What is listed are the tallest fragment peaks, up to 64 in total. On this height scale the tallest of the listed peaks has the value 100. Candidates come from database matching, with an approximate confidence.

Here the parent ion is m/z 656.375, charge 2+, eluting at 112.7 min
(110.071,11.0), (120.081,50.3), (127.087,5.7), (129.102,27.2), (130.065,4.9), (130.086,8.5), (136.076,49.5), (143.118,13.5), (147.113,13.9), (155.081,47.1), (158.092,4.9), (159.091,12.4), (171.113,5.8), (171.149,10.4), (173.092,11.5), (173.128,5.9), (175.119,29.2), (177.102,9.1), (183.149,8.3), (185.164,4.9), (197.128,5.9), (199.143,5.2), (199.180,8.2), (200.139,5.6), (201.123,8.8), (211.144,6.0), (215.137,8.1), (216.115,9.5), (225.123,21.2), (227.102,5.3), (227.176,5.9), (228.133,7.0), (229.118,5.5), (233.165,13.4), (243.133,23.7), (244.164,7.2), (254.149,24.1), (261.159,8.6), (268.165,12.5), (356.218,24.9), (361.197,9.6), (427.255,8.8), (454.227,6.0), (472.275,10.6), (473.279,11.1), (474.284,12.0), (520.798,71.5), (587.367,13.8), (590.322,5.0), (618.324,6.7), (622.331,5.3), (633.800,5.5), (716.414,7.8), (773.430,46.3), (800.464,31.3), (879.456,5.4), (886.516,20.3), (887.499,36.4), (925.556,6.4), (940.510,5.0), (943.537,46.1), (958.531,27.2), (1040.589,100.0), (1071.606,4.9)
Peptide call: ATVPGLGELLWR
Confidence: 0.99
Bonds covered: 10 of 11
Source protein: Uncharacterized protein (GEV33_004176, A0A8J6LEN7)
Position in protein: 743-754
Organism: Tenebrio molitor
Observed mass: 1310.735 Da
Ion assignments: 143.118 (int GL-CO); 155.081 (b2-H2O); 158.092 (y1-NH3); 159.091 (immonium W); 171.113 (int GL); 173.092 (b2); 173.128 (int TV-CO); 175.119 (y1); 197.128 (int VP); 199.180 (int LL-CO); 201.123 (int TV); 215.137 (int EL-CO); 225.123 (int EL-H2O); 227.176 (int LL); 228.133 (int GLG); 243.133 (int EL); 244.164 (a3); 254.149 (b3-H2O); 268.165 (int PGL); 356.218 (int ELL); 361.197 (y2); 454.227 (int PGLGE); 472.275 (y8++); 474.284 (y3); 520.798 (y9++); 587.367 (y4); 716.414 (y5); 773.430 (y6); 886.516 (y7); 943.537 (y8); 1040.589 (y9)

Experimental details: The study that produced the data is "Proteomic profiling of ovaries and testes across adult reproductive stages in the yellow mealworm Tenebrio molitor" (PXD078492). The sample was sourced from Tenebrio molitor. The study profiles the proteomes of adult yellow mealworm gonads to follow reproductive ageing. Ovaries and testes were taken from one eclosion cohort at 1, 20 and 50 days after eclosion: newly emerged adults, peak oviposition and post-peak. Conditions of this sample: material: ovary; time: 1 days post-eclosion. The protease here was trypsin. Instrument = Q Exactive HF; fragmentation = HCD.